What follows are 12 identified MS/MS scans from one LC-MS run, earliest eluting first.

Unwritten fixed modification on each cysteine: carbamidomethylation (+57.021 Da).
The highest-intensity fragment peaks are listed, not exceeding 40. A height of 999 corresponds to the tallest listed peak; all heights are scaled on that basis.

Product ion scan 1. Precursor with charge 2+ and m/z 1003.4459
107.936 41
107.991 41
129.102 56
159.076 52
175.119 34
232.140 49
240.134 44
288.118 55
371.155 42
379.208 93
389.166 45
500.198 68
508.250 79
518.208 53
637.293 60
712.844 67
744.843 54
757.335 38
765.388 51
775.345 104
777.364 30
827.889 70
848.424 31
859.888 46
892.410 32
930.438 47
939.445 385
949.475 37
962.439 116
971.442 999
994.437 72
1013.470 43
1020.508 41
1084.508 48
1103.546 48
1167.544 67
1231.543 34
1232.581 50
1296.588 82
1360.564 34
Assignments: 159.08 = b2 | 175.12 = y1 | 232.14 = y2 | 288.12 = b3 | 371.16 = b4-H2O | 379.21 = y3 | 389.17 = b4 | 500.20 = b5-H2O | 508.25 = y4 | 518.21 = b5 | 637.29 = y5 | 712.84 = y12-CH4SO²⁺ | 744.84 = y12²⁺ | 757.34 = b7-H2O | 765.39 = y6 | 775.35 = b7 | 827.89 = y14-CH4SO²⁺ | 848.42 = y7-CH4SO | 859.89 = y14²⁺ | 949.48 = y8-CH4SO | 971.44 = precursor-CH4SO²⁺ | 994.44 = precursor-H2O²⁺ | 1013.47 = y8 | 1020.51 = y9-CH4SO | 1084.51 = y9 | 1167.54 = y10-CH4SO | 1231.54 = y10 | 1296.59 = y11-CH4SO
Possible sequences:
* SAETEKEM(+15.99)ATM(+15.99)KEEFGR, 99%
Molecular formula: C81H132N22O33S2
Source protein: Myosin-6 (MYH6, P13533)
Taxon: Homo sapiens

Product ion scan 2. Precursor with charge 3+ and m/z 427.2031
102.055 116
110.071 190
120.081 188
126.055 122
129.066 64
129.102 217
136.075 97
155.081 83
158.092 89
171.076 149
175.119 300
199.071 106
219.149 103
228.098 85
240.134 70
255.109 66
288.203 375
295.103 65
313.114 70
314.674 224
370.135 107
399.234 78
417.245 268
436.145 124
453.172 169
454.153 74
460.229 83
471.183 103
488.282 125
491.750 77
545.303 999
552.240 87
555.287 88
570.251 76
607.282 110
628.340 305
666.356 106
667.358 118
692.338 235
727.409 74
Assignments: 102.06 = a1 | 129.07 = internal-GA | 158.09 = y1-NH3 | 175.12 = y1 | 199.07 = b2-H2O | 288.20 = y2 | 313.11 = b3-H2O | 370.14 = b4-H2O | 399.23 = y3-H2O | 417.25 = y3 | 471.18 = b5-H2O | 488.28 = y4 | 545.30 = y5 | 570.25 = b6-H2O | 628.34 = y6-CH4SO | 692.34 = y6 | 727.41 = y7-CH4SO
Possible sequences:
* ESNGTVM(+15.99)GAELR, 99%
Molecular formula: C50H86N16O21S
Source protein: Myosin light chain 4 (MYL4, P12829)
Taxon: Homo sapiens

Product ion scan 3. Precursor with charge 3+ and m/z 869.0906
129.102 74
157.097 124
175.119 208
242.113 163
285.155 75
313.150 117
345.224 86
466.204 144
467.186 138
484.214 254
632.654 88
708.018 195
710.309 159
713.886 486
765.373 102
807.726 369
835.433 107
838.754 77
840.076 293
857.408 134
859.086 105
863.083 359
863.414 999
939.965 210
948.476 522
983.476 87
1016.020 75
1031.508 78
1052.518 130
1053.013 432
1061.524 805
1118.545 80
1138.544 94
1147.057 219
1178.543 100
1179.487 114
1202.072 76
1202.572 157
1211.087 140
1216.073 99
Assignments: 157.10 = a2 | 175.12 = y1 | 242.11 = b3 | 285.16 = a4 | 313.15 = b4 | 345.22 = y3 | 466.20 = b6-H2O | 467.19 = b6-NH3 | 484.21 = b6 | 710.31 = b8 | 713.89 = y13²⁺ | 807.73 = y23³⁺ | 835.43 = y15²⁺ | 840.08 = y24³⁺ | 863.08 = precursor-H2O³⁺ | 863.41 = precursor-NH3³⁺ | 939.97 = y17-NH3²⁺ | 948.48 = y17²⁺ | 1052.52 = y19-H2O²⁺ | 1053.01 = y19-NH3²⁺ | 1061.52 = y19²⁺ | 1118.55 = y20²⁺ | 1138.54 = y21-NH3²⁺ | 1147.06 = y21²⁺ | 1179.49 = b12 | 1202.07 = y23-H2O²⁺ | 1202.57 = y23-NH3²⁺ | 1211.09 = y23²⁺ | 1216.07 = b24²⁺
Possible sequences:
* SPGAGNPEPEQDCAARAPVRAEAVR, 90%
Molecular formula: C106H173N37O38S
Source protein: Myosin light chain kinase 3 (MYLK3, Q32MK0)
Taxon: Homo sapiens

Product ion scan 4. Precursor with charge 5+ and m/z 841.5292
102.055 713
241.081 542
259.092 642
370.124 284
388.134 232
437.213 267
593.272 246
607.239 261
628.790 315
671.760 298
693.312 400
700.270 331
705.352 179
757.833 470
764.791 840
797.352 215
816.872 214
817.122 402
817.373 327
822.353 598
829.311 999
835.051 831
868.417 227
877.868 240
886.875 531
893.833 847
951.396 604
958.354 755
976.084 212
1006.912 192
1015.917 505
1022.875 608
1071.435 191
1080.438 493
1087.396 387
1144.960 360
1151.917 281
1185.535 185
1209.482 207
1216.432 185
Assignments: 102.06 = Imm-E | 241.08 = internal-EE-H2O | 259.09 = internal-EE | 370.12 = internal-EEE-H2O | 388.13 = internal-EEE | 593.27 = y10²⁺ | 607.24 = b11²⁺ | 628.79 = y11²⁺ | 671.76 = b12²⁺ | 693.31 = y12²⁺ | 700.27 = b13²⁺ | 705.35 = y6 | 757.83 = y13²⁺ | 764.79 = b14²⁺ | 797.35 = b7 | 822.35 = y14²⁺ | 829.31 = b15²⁺ | 868.42 = y7 | 877.87 = y15-H2O²⁺ | 886.88 = y15²⁺ | 893.83 = b16²⁺ | 951.40 = y16²⁺ | 958.35 = b17²⁺ | 1006.91 = y17-H2O²⁺ | 1015.92 = y17²⁺ | 1022.88 = b18²⁺ | 1071.44 = y18-H2O²⁺ | 1080.44 = y18²⁺ | 1087.40 = b19²⁺ | 1144.96 = y19²⁺ | 1151.92 = b20²⁺ | 1185.54 = y10 | 1209.48 = y20²⁺ | 1216.43 = b21²⁺
Possible sequences:
* HGHRGHDGEDDEGEEEEEEEEEEEEASTEYGHQAHR, 99%
Molecular formula: C166H235N53O77
Source protein: Sarcoplasmic reticulum histidine-rich calcium-binding protein (HRC, P23327)
Taxon: Homo sapiens

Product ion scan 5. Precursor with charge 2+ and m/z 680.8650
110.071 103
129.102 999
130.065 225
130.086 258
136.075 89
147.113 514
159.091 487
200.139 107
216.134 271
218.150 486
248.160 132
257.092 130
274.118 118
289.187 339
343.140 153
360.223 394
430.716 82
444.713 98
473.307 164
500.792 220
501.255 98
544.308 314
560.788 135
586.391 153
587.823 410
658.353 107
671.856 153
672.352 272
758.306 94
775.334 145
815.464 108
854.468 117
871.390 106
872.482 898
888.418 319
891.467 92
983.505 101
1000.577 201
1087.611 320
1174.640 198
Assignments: 129.10 = y1-H2O | 130.09 = y1-NH3 | 147.11 = y1 | 159.09 = Imm-W | 200.14 = y2-H2O | 216.13 = internal-SK | 218.15 = y2 | 274.12 = b2 | 289.19 = y3 | 343.14 = b3-H2O | 360.22 = y4 | 444.71 = b8²⁺ | 473.31 = y5 | 500.79 = y10²⁺ | 501.26 = b9²⁺ | 544.31 = y11²⁺ | 586.39 = y6 | 587.82 = y12²⁺ | 671.86 = precursor-H2O²⁺ | 672.35 = precursor-NH3²⁺ | 758.31 = b7-NH3 | 775.33 = b7 | 815.46 = y8 | 854.47 = y9-H2O | 871.39 = b8-NH3 | 872.48 = y9 | 888.42 = b8 | 1000.58 = y10 | 1087.61 = y11 | 1174.64 = y12
Possible sequences:
* WSSKGNDIIAAAK, 99%
Molecular formula: C60H97N17O19
Source protein: Vinculin (VCL, P18206)
Taxon: Homo sapiens

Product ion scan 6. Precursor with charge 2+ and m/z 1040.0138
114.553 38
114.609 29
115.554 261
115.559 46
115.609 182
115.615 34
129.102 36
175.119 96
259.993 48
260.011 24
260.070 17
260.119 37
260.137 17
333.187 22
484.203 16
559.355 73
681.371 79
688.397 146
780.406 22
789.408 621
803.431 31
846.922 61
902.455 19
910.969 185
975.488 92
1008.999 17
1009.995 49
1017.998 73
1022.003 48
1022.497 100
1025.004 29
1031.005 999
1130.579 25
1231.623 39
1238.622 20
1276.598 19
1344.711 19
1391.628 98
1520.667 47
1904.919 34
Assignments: 175.12 = y1 | 333.19 = y3 | 484.20 = b4-H2O | 559.36 = y5 | 681.37 = y12²⁺ | 688.40 = y6 | 780.41 = y14-H2O²⁺ | 789.41 = y14²⁺ | 803.43 = y7 | 846.92 = y15²⁺ | 902.46 = y16-NH3²⁺ | 910.97 = y16²⁺ | 975.49 = y17²⁺ | 1031.01 = precursor-H2O²⁺ | 1130.58 = y10-NH3 | 1231.62 = y11-NH3 | 1276.60 = b11 | 1344.71 = y12-NH3 | 1391.63 = b12 | 1520.67 = b13 | 1904.92 = b17
Possible sequences:
* EEKDSEITSTRDELLSAR, 99%
Molecular formula: C84H143N25O36
Source protein: Sarcolemmal membrane-associated protein (SLMAP, Q14BN4)
Taxon: Homo sapiens

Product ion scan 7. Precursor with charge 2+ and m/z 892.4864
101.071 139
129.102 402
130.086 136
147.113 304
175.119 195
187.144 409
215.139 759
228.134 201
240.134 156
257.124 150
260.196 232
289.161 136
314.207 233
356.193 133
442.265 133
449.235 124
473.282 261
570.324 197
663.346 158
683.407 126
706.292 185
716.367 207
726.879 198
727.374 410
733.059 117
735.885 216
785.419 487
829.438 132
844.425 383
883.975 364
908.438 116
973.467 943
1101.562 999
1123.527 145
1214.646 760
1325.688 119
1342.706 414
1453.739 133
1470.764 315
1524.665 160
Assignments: 101.07 = Imm-Q | 175.12 = y1 | 187.14 = a2 | 215.14 = b2 | 228.13 = internal-VQ | 257.12 = internal-QQ | 289.16 = y2 | 314.21 = b3 | 356.19 = internal-VQQ | 442.27 = b4 | 473.28 = y4 | 570.32 = b5 | 663.35 = y11-NH3²⁺ | 683.41 = b6 | 716.37 = y6 | 726.88 = y12-H2O²⁺ | 727.37 = y12-NH3²⁺ | 735.89 = y12²⁺ | 785.42 = y13²⁺ | 844.43 = y7 | 883.98 = precursor-NH3²⁺ | 973.47 = y8 | 1101.56 = y9 | 1214.65 = y10 | 1325.69 = y11-NH3 | 1342.71 = y11 | 1453.74 = y12-NH3 | 1470.76 = y12
Possible sequences:
* TLVQQLKEQNEALNR, 99%
Molecular formula: C75H130N24O26
Source protein: FYVE and coiled-coil domain-containing protein 1 (FYCO1, Q9BQS8)
Taxon: Homo sapiens

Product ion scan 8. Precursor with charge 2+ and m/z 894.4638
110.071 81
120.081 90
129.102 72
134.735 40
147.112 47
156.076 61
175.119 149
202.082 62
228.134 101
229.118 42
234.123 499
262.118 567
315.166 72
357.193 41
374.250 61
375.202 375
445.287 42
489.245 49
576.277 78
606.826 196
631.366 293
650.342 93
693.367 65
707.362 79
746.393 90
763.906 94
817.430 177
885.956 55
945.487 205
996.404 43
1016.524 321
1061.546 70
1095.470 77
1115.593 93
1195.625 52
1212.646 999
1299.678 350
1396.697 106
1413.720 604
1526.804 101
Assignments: 120.08 = Imm-F | 175.12 = y1 | 202.08 = internal-NS | 228.13 = internal-IN | 234.12 = a2 | 262.12 = b2 | 315.17 = internal-INS | 357.19 = b3-H2O | 374.25 = y3 | 375.20 = b3 | 445.29 = y4 | 489.25 = b4 | 576.28 = b5 | 606.83 = y11²⁺ | 631.37 = y5 | 650.34 = y12²⁺ | 707.36 = y13²⁺ | 746.39 = y6 | 763.91 = y14²⁺ | 817.43 = y7 | 885.96 = precursor-NH3²⁺ | 945.49 = y8 | 1016.52 = y9 | 1115.59 = y10 | 1195.63 = y11-NH3 | 1212.65 = y11 | 1299.68 = y12 | 1396.70 = y13-NH3 | 1413.72 = y13 | 1526.80 = y14
Possible sequences:
* NFINSPVAQADWAAKR, 99%
Molecular formula: C80H122N24O23
Source protein: Myosin-11 (MYH11, P35749)
Taxon: Homo sapiens

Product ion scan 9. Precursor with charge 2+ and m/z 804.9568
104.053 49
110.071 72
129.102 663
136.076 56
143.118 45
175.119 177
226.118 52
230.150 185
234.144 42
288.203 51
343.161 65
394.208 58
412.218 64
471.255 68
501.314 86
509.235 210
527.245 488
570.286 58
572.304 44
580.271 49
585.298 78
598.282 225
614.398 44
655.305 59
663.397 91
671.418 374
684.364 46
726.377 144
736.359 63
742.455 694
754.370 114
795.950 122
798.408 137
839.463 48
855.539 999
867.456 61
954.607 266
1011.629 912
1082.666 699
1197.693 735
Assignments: 175.12 = y1 | 230.15 = internal-TK | 288.20 = y2 | 343.16 = internal-DAGV | 394.21 = b4-H2O | 412.22 = b4 | 501.31 = y4 | 509.24 = b5-H2O | 527.25 = b5 | 570.29 = a6 | 580.27 = b6-H2O | 598.28 = b6 | 614.40 = y5 | 655.31 = b7 | 663.40 = y13²⁺ | 671.42 = y6 | 726.38 = a8 | 736.36 = b8-H2O | 742.46 = y7 | 754.37 = b8 | 795.95 = precursor-H2O²⁺ | 839.46 = a9 | 855.54 = y8 | 867.46 = b9 | 954.61 = y9 | 1011.63 = y10 | 1082.67 = y11 | 1197.69 = y12
Possible sequences:
* (-17.03)-QATKDAGVIAGLNVLR, 99%
Molecular formula: C70H121N21O22

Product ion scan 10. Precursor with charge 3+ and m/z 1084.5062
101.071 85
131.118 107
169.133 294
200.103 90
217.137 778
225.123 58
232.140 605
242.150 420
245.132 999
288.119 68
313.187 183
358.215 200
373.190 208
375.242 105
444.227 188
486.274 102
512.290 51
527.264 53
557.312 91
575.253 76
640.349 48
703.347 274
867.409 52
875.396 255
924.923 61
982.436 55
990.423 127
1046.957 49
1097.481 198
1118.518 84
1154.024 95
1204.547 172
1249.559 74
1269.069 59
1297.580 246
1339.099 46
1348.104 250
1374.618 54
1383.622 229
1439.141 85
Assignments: 101.07 = Imm-Q | 200.10 = internal-QA | 217.14 = a2 | 232.14 = y2 | 242.15 = internal-LQ | 245.13 = b2 | 288.12 = internal-TGE | 313.19 = internal-LQA | 358.22 = b3 | 373.19 = internal-MLQ | 444.23 = internal-MLQA | 486.27 = b4 | 557.31 = b5 | 575.25 = y5 | 640.35 = b6-H2O | 703.35 = y6 | 867.41 = y15²⁺ | 875.40 = y8 | 924.92 = y16²⁺ | 982.44 = y17²⁺ | 990.42 = y9 | 1046.96 = y18²⁺ | 1097.48 = y19²⁺ | 1118.52 = y10 | 1154.02 = y20²⁺ | 1204.55 = y21²⁺ | 1249.56 = y11 | 1269.07 = y22²⁺ | 1297.58 = y23²⁺ | 1339.10 = y24-H2O²⁺ | 1348.10 = y24²⁺ | 1374.62 = y25-H2O²⁺ | 1383.62 = y25²⁺ | 1439.14 = y26-NH3²⁺
Possible sequences:
* IMLQATGETITEDDIEELMKDGDKNNDGR, 99%
Molecular formula: C132H219N37O54S2
Source protein: Troponin C, slow skeletal and cardiac muscles (TNNC1, P63316)
Taxon: Homo sapiens

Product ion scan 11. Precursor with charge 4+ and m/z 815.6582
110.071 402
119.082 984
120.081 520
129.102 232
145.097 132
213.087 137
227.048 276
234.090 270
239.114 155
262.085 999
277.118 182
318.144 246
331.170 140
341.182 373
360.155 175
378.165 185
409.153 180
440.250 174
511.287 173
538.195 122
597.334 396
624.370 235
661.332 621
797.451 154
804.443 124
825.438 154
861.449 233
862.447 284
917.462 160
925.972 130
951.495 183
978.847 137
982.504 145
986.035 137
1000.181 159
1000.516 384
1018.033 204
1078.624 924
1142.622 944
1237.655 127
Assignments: 110.07 = Imm-H | 120.08 = Imm-F | 213.09 = internal-PD | 234.09 = a2 | 239.11 = internal-TH | 262.09 = b2 | 277.12 = internal-FE | 331.17 = y5²⁺ | 341.18 = internal-PDK | 360.16 = internal-FPD | 378.17 = internal-FET | 409.15 = b3 | 440.25 = internal-PDKV | 511.29 = internal-PDKVA | 538.20 = b4 | 597.33 = y5-CH4SO | 624.37 = internal-PDKVAI | 661.33 = y5 | 797.45 = y7-CH4SO | 825.44 = y22³⁺ | 861.45 = y7 | 917.46 = y16-NH3²⁺ | 925.97 = y16²⁺ | 986.04 = y18-CH4SO²⁺ | 1000.18 = y26³⁺ | 1000.52 = y26³⁺ isotope | 1018.03 = y18²⁺ | 1078.62 = y10-CH4SO | 1142.62 = y10 | 1237.66 = y22²⁺
Possible sequences:
* TCFETFPDKVAIQLNDTHPALSIPELM(+15.99)R, 90%
Molecular formula: C144H227N37O45S2
Source protein: Glycogen phosphorylase, brain form (PYGB, P11216)
Taxon: Homo sapiens

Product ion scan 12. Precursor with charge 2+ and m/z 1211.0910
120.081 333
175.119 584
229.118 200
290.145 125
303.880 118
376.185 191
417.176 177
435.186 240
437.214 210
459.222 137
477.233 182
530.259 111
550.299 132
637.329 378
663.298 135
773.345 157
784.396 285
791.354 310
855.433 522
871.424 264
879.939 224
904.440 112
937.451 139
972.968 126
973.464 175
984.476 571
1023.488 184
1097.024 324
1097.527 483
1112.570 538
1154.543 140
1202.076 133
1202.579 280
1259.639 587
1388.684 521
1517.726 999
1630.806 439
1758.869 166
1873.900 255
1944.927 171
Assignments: 120.08 = Imm-F | 175.12 = y1 | 229.12 = b2 | 290.15 = y2 | 376.19 = b3 | 435.19 = internal-DFTA | 437.21 = y3 | 459.22 = b4-H2O | 477.23 = b4 | 530.26 = b5-H2O | 550.30 = y4 | 637.33 = y5 | 663.30 = b6 | 773.35 = b7-H2O | 784.40 = y6 | 791.35 = b7 | 855.43 = y7 | 871.42 = y14-NH3²⁺ | 879.94 = y14²⁺ | 904.44 = b8 | 937.45 = y15²⁺ | 972.97 = y16²⁺ | 973.46 = y16²⁺ isotope | 984.48 = y8 | 1023.49 = y17²⁺ | 1097.02 = y18²⁺ | 1097.53 = y18²⁺ isotope | 1112.57 = y9 | 1154.54 = y19²⁺ | 1202.08 = precursor-H2O²⁺ | 1202.58 = precursor-NH3²⁺ | 1259.64 = y10 | 1388.68 = y11 | 1517.73 = y12 | 1630.81 = y13 | 1758.87 = y14 | 1873.90 = y15 | 1944.93 = y16
Possible sequences:
* IDFTADQIEEFKEAFSLFDR, 90%
Molecular formula: C111H161N25O36
Source protein: Myosin light chain 4 (MYL4, P12829)
Taxon: Homo sapiens

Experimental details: Source species: Homo sapiens. Deep label-free proteomics of cardiac biopsies taken during mitral valve surgery from patients with mitral valve regurgitation and dilated left atrium but no atrial fibrillation, comparing right atrium, left atrium and left ventricle. These runs cover only right atrial biopsies from three individuals, each pre-fractionated into 12 high-pH fractions. Conditions of this sample: material: right atrium biopsy; clinical group: mitral valve regurgitation; fraction: 4. Digestion: trypsin. For these measurements the instrument was Q Exactive and fragmentation was done by HCD.